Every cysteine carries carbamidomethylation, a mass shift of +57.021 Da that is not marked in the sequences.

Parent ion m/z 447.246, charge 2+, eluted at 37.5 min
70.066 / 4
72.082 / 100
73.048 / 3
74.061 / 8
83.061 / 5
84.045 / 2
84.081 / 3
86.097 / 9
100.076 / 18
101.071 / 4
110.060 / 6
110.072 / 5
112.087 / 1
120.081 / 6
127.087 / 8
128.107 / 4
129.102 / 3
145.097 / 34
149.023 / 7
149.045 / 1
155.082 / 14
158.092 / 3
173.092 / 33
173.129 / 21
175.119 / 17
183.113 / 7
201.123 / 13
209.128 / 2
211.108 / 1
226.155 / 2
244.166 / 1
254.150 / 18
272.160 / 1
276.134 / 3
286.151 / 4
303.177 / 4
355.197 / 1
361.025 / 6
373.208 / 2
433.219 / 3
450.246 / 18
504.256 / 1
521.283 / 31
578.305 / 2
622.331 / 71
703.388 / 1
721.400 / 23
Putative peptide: ATVTAFQR, confident
Molecular formula: C39H64N12O12; Matched intensity: 84%; Bonds covered: 6 of 7; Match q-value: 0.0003; Residues whose order the peaks leave open: A1-T2
Peak labels: imm(V) at 72.082, imm(T) at 74.061, imm(Q-NH3) at 84.045, imm(Q) at 101.071, imm(R-NH3) at 112.087, imm(F) at 120.081, a2 at 145.097, b2-H2O at 155.082, y1-NH3 at 158.092, b2 at 173.092, int TV-CO at 173.129, y1 at 175.119, int TV-H2O at 183.113, int TV at 201.123, a3 at 244.166, b3-H2O at 254.150, b3 at 272.160, int FQ at 276.134, y2-NH3 at 286.151, y2 at 303.177, b4-H2O at 355.197, b4 at 373.208, y3-NH3 at 433.219, y3 at 450.246, y4-NH3 at 504.256, y4 at 521.283, y5 at 622.331, y6-H2O at 703.388, y6 at 721.400

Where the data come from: Cleavage enzyme: trypsin. Mass spectrometer: Q Exactive.